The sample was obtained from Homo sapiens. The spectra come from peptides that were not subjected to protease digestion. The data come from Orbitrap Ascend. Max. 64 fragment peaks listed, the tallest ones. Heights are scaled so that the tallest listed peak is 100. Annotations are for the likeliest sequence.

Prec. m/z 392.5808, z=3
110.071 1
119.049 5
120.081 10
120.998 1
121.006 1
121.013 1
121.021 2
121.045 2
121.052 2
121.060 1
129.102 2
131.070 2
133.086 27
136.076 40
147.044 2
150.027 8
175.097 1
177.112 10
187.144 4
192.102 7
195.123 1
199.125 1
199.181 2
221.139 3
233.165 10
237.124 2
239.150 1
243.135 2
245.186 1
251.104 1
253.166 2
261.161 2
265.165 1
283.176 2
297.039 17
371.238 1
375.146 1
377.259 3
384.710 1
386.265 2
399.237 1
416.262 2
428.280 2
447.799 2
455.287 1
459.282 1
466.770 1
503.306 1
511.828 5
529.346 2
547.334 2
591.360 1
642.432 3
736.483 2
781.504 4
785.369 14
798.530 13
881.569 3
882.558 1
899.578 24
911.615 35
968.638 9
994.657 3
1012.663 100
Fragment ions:
* 416.262 = y3
* 529.346 = y4
* 642.432 = y5
* 798.530 = y6
* 911.615 = y7
* 1012.663 = y8
* 243.135 = y2-17
* 399.237 = y3-17
* 781.504 = y6-17
* 447.799 = y7-17(2+)
* 994.657 = y8-18
* 237.124 = a2
* 371.238 = internal TLR
* 136.076 = Imm-Y
Best hit: YTLRILRQL 99%
Formula: C54H94N16O13
Monoisotopic mass: 1174.7186 Da
Matched intensity: 50%
Cleavages seen: 6 of 8
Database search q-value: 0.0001
Protein: SLAM family member 6 (SLAMF6, Q96DU3)
Position in protein: 122-130